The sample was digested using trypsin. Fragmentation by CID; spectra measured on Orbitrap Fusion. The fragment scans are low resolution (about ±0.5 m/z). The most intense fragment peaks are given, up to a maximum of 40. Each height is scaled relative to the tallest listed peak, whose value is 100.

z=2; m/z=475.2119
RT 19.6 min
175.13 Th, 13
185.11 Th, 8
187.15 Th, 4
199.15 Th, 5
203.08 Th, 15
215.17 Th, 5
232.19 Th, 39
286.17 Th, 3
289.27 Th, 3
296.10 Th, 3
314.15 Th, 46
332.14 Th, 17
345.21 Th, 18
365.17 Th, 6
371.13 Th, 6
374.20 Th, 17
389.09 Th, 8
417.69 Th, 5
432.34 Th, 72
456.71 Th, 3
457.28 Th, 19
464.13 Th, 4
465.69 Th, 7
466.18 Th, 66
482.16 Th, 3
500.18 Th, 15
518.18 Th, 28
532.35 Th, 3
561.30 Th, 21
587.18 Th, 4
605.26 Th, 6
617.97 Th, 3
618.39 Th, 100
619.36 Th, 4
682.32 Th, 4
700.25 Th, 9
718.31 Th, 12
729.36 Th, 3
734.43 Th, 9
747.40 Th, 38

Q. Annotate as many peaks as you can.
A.
  175.13 y1+ or a2+
  185.11 b2-H2O+
  203.08 b2+
  215.17 y2-NH3+
  232.19 y2+
  314.15 b3-H2O+
  332.14 b3+
  345.21 y3+
  371.13 b4-H2O+
  374.20 y7++
  389.09 b4+
  417.69 y8++
  432.34 y4+
  466.18 parent-H2O++
  500.18 b5-H2O+
  518.18 b5+
  561.30 y5+
  587.18 b6-H2O+
  605.26 b6+
  618.39 y6+
  619.36 y6+ M+1
  700.25 b7-H2O+
  718.31 b7+
  729.36 y7-H2O+
  747.40 y7+

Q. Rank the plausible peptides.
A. DSEGESLGR (0.99)

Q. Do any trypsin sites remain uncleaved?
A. None were missed.

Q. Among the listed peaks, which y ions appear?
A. y2, y3, y4, y5, y6, y7 and y8.

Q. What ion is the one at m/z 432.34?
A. m/z 432.34 is labelled y4+, which refers to the last 4 residues (SLGR), charge 1+.

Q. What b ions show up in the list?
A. b2, b3, b4, b5, b6 and b7.